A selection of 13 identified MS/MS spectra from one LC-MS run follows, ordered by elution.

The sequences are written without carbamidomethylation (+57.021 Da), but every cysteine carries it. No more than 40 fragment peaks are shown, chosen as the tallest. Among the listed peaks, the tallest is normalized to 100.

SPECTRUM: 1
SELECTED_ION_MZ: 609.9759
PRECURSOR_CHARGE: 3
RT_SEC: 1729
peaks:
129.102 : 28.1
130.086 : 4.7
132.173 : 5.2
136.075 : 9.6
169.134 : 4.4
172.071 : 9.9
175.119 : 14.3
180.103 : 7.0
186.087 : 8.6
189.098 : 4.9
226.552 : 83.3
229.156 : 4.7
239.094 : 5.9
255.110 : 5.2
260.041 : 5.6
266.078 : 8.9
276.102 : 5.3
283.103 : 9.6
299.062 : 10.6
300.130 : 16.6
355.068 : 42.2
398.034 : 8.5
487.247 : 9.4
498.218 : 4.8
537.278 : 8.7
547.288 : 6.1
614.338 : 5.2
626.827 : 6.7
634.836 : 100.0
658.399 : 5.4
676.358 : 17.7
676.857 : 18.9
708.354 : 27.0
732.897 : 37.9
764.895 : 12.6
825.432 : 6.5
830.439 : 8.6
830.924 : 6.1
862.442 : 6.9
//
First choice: NGQLM[+15.9949]PVVGRENEVNR
Conf.: strong
Other contenders: nothing close
Explained intensity: 46%; Stretches of unproven order: N1-G2, P6-V8, G9-N15
Peak identities: 172.071: b2; 175.119: y1; 283.103: b3-NH3; 300.130: b3; 487.247: y8++; 634.836: y11++; 676.358: y12-CH4SO++; 676.857: y12-CH4SO++ 13C; 708.354: y12++; 732.897: y13-CH4SO++; 764.895: y13++

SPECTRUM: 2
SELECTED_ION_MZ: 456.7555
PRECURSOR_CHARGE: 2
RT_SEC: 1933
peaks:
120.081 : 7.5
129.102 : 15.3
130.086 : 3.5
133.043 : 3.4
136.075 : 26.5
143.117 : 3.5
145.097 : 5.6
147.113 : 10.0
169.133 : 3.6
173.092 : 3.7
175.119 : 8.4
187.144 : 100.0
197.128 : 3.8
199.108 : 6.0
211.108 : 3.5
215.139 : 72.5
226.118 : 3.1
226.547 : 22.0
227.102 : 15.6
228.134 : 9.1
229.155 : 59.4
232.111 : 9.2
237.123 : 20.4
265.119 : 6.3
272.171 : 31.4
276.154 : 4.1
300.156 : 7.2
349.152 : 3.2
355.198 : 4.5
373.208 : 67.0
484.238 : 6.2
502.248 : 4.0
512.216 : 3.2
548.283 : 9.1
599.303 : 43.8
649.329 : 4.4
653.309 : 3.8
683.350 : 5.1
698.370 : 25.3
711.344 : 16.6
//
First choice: TLVPEPEK
Conf.: very strong
Other contenders: nothing close
Explained intensity: 59%; Stretches of unproven order: T1-L2
Peak identities: 129.102: y1-H2O; 130.086: y1-NH3; 147.113: y1; 187.144: a2; 197.128: b2-H2O; 199.108: internal PE-CO; 215.139: b2; 227.102: internal PE; 276.154: y2; 300.156: y5++; 355.198: y3-H2O; 373.208: y3; 484.238: y4-H2O; 502.248: y4; 599.303: y5; 698.370: y6

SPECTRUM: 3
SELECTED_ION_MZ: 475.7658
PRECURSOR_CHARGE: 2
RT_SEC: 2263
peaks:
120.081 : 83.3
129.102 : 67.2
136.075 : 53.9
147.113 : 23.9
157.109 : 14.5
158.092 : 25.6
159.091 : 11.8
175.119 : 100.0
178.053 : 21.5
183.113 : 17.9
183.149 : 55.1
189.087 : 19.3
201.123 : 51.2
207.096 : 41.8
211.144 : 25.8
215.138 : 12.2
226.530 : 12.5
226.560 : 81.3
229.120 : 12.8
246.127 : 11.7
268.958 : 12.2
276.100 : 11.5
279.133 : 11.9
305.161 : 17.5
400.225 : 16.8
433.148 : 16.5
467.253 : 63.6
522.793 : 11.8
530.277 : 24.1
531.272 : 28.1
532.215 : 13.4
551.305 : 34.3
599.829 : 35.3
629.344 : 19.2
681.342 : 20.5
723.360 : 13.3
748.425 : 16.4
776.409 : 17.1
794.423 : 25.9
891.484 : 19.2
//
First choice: RIMEVFR
Conf.: very strong
Other contenders: nothing close
Explained intensity: 35%; Stretches of unproven order: M3-E4
Peak identities: 120.081: Imm-F; 157.109: y1-H2O; 158.092: y1-NH3; 175.119: y1; 305.161: y2-NH3; 467.253: parent-NH3++; 530.277: b4; 629.344: b5; 681.342: y5; 776.409: b6; 794.423: y6

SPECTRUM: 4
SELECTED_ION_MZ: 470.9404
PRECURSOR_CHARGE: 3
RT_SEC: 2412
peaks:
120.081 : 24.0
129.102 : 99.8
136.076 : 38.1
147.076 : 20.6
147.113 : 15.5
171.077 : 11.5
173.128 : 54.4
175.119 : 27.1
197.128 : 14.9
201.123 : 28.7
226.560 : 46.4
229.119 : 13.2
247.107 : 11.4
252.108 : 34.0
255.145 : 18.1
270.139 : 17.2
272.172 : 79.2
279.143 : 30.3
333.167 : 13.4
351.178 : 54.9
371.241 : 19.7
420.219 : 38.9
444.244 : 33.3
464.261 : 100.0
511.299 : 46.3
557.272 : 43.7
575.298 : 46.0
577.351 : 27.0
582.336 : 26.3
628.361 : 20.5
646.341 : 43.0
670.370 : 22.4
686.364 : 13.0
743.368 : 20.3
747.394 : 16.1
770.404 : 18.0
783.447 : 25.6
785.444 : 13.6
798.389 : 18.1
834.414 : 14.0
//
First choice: KGDITILIHTGSR
Conf.: strong
Other contenders: nothing close
Explained intensity: 18%; Stretches of unproven order: K1-I6, T10-S12
Peak identities: 175.119: y1; 270.139: y5-H2O++; 279.143: y5++; 420.219: y4; 557.272: y5; 628.361: b6; 670.370: y6; 783.447: y7

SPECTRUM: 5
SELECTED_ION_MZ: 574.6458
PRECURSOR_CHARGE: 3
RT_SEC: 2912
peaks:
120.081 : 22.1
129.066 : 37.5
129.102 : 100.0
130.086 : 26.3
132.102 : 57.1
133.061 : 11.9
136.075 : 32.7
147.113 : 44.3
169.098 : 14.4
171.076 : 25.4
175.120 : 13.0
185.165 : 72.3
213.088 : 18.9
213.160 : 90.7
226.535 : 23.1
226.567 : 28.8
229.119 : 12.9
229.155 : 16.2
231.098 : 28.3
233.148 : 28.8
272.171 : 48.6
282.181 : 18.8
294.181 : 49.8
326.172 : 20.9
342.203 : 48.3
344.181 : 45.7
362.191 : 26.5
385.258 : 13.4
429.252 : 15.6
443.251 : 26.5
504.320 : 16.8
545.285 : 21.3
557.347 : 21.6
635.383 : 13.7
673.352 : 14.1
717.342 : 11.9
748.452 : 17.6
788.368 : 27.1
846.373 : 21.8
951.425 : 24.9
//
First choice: GRYPENEKIIEFVK
Conf.: strong
Other contenders: nothing close
Explained intensity: 25%; Stretches of unproven order: G1-N6, I10-V13
Peak identities: 120.081: Imm-F; 129.102: y1-H2O; 130.086: y1-NH3; 136.075: Imm-Y; 147.113: y1; 229.155: y2-NH3; 635.383: y5; 717.342: b6; 748.452: y6; 846.373: b7

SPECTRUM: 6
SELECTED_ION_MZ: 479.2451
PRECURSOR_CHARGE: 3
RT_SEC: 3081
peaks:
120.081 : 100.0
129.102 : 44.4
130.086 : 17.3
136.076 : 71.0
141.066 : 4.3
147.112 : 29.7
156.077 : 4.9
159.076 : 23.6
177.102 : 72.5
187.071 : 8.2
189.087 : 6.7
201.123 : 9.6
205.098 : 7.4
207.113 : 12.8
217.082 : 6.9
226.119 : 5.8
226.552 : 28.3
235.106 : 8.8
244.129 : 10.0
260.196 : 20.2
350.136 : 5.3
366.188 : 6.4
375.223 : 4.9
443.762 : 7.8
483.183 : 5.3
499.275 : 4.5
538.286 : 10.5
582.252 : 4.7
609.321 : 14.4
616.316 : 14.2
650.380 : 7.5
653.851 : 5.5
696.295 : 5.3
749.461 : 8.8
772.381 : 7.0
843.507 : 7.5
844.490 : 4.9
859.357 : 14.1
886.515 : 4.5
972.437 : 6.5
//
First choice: GFSEEHVNYLIK
Conf.: very strong
Other contenders: nothing close
Explained intensity: 70%; Stretches of unproven order: G1-F2, S3-E5, N8-L10
Peak identities: 120.081: Imm-F; 129.102: y1-H2O; 130.086: y1-NH3; 136.076: Imm-Y; 147.112: y1; 177.102: a2; 189.087: internal SE-CO; 205.098: b2; 207.113: internal FS-CO; 217.082: internal SE; 235.106: internal FS; 260.196: y2; 443.762: y7++; 483.183: internal SEEH; 499.275: y8-H2O++; 616.316: y10++; 650.380: y5; 749.461: y6; 886.515: y7

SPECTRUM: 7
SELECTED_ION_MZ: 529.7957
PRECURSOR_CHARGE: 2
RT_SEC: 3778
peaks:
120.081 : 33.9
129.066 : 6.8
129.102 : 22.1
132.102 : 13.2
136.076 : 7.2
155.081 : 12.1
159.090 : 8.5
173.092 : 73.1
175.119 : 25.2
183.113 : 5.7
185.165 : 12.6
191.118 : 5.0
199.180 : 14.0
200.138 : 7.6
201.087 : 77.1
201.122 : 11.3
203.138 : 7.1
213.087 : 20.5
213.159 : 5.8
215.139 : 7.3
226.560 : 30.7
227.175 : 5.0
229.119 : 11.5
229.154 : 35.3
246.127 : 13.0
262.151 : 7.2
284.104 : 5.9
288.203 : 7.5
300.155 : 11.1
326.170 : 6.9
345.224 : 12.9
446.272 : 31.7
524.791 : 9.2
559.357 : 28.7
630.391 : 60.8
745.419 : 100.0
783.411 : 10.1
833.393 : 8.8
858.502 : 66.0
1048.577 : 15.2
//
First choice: AEIDALTGLR
Conf.: very strong
Other contenders: nothing close
Explained intensity: 61%; Stretches of unproven order: A1-E2
Peak identities: 173.092: a2; 175.119: y1; 201.087: b2; 201.122: internal ID-CO; 215.139: internal LT; 229.119: internal ID; 288.203: y2; 300.155: internal IDA; 345.224: y3; 446.272: y4; 559.357: y5; 630.391: y6; 745.419: y7; 858.502: y8

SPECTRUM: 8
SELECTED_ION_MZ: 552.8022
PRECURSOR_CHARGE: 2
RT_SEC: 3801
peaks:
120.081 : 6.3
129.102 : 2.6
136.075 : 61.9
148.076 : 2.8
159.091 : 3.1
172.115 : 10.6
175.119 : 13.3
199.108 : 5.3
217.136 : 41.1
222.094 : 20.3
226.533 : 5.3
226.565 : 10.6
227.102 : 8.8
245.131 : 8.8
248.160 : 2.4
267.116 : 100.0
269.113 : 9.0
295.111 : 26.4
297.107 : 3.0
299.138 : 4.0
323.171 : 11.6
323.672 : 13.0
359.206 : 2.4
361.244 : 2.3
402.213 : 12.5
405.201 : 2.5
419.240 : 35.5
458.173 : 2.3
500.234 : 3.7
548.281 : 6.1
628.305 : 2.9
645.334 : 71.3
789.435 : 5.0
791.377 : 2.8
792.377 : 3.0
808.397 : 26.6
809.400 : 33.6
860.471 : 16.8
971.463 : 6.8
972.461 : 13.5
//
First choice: MIAGLEEITK
Conf.: strong
Other contenders: nothing close
Explained intensity: 13%; Stretches of unproven order: M1-I2, G4-E7, T9-K10
Peak identities: 129.102: y1-H2O; 217.136: a2; 245.131: b2; 248.160: y2; 361.244: y3; 789.435: y7; 860.471: y8
Likely also present: MYYPEPFR, 2+, precursor 551.75. Ions: 175.119: y1; 295.111: b2; 419.240: y3; 458.173: b3; 548.281: y4; 645.334: y5; 808.397: y6; 971.463: y7

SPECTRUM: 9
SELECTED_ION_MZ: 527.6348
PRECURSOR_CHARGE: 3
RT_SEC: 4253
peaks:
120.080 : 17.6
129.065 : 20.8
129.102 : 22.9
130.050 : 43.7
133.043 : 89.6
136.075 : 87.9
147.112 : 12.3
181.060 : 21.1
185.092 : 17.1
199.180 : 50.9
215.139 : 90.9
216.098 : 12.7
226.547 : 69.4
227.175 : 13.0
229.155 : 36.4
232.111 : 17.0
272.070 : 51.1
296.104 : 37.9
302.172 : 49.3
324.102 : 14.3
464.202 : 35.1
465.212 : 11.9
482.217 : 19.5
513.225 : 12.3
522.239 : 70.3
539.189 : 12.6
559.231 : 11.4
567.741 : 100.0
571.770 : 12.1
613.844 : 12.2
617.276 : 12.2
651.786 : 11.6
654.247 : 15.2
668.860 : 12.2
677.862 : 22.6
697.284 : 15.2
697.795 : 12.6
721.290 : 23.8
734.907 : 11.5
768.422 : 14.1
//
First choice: LLESLEKLEEHLK
Conf.: strong
Other contenders: nothing close
Explained intensity: 12%; Stretches of unproven order: E3-K7, L8-L12
Peak identities: 129.102: y1-H2O; 147.112: y1; 199.180: a2; 227.175: b2; 668.860: y11-H2O++; 677.862: y11++; 768.422: y6

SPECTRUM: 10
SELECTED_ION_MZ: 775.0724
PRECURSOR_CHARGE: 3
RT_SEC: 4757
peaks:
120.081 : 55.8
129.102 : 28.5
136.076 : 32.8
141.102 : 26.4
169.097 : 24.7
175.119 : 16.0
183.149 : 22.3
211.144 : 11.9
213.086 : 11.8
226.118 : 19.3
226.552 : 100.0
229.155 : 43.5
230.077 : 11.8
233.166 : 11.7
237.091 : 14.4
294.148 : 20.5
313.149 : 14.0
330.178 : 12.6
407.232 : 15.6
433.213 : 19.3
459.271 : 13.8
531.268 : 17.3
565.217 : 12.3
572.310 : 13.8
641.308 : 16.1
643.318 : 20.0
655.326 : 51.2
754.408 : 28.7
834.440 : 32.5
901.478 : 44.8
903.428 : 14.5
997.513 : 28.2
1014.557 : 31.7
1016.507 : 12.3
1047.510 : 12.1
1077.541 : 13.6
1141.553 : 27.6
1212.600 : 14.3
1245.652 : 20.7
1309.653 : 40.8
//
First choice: SKNPDVLFIPAGSYGDAALIM[+15.9949]K
Conf.: strong
Other contenders: nothing close
Explained intensity: 64%; Stretches of unproven order: S1-N3, P4-L7, G12-S13, G15-L19, M21-K22
Peak identities: 120.081: Imm-F; 129.102: y1-H2O; 136.076: Imm-Y; 141.102: internal PA-CO; 169.097: internal PA; 183.149: internal IP-CO; 211.144: internal IP; 213.086: internal PD; 226.118: internal PAG; 294.148: y2; 313.149: b3-NH3; 330.178: b3; 407.232: y3; 572.310: internal PDVLF; 655.326: y13++; 754.408: b7; 834.440: y8; 901.478: b8; 997.513: y9; 1014.557: b9; 1141.553: y11; 1212.600: y12; 1245.652: y13-CH4SO; 1309.653: y13

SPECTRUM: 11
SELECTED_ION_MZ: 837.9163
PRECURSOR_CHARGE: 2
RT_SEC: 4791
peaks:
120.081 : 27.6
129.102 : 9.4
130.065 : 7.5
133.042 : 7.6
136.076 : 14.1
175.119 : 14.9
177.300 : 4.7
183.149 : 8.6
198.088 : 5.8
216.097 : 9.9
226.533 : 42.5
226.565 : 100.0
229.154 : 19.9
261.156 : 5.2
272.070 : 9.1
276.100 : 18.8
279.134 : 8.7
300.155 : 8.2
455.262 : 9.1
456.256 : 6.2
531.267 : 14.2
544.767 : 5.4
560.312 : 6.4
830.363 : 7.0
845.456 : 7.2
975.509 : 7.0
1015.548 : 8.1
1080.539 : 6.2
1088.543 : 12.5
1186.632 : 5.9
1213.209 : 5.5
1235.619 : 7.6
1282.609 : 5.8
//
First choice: [-17.0265]-QISQFNEWVQKER
Conf.: strong
Other contenders: nothing close
Explained intensity: 19%; Stretches of unproven order: Q1-Q4, N6-E7, W8-V9, Q10-E12
Peak identities: 120.081: Imm-F; 175.119: y1; 560.312: y4; 830.363: b7; 845.456: y6; 1088.543: y8; 1235.619: y9

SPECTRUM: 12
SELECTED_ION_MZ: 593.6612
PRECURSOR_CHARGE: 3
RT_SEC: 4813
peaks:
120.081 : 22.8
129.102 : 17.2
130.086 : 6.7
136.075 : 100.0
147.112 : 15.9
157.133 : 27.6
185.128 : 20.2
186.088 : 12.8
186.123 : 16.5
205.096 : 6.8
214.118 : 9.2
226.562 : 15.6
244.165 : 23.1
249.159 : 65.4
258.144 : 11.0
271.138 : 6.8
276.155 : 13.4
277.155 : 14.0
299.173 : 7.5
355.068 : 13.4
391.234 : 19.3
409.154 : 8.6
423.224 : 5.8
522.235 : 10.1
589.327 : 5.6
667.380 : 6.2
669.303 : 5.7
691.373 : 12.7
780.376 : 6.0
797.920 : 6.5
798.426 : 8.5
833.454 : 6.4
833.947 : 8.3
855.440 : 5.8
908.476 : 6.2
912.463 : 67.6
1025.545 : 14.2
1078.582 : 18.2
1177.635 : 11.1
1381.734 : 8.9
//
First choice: IANVGFVGLKDELFEK
Conf.: very strong
Other contenders: nothing close
Explained intensity: 37%; Stretches of unproven order: G5-F6, G8-L9, D11-L13
Peak identities: 120.081: Imm-F; 129.102: y1-H2O; 130.086: y1-NH3; 147.112: y1; 157.133: a2; 185.128: b2; 258.144: y2-H2O; 271.138: internal NVG; 276.155: y2; 299.173: b3; 423.224: y3; 589.327: y10++; 691.373: y12++; 780.376: y6; 797.920: y14++; 798.426: y14++ 13C; 833.454: y15++; 908.476: y7; 1078.582: y9; 1177.635: y10; 1381.734: y12

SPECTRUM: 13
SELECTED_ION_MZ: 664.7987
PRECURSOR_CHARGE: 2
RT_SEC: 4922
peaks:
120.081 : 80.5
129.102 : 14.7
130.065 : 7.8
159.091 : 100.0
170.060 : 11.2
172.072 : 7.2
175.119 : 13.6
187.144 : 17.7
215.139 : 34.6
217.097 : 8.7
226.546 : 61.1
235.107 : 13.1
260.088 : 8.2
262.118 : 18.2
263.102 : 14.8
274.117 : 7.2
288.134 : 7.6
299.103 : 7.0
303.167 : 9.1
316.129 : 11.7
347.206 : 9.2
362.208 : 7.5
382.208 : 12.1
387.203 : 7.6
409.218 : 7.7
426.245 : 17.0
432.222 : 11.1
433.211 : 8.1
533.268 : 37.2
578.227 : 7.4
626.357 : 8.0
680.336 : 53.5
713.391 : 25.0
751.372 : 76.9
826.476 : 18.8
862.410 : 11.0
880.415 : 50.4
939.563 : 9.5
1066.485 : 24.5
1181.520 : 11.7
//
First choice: FDWEAFGEATR
Conf.: very strong
Other contenders: nothing close
Explained intensity: 60%; Stretches of unproven order: G7-E8, A9-T10
Peak identities: 120.081: Imm-F; 159.091: Imm-W; 175.119: y1; 235.107: a2; 263.102: b2; 288.134: internal WE-CO; 316.129: internal WE; 347.206: y3; 533.268: y5; 578.227: b4; 680.336: y6; 751.372: y7; 862.410: y8-H2O; 880.415: y8; 1066.485: y9; 1181.520: y10

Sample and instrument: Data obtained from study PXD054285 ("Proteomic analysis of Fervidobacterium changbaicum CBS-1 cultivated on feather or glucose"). Sample from Fervidobacterium changbaicum. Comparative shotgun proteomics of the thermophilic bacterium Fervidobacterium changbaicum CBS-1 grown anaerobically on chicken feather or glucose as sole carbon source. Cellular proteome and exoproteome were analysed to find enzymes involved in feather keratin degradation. Sample details: strain: CBS-1; genome: CP026721. Digest: trypsin. MS/MS acquired on Orbitrap Exploris 480.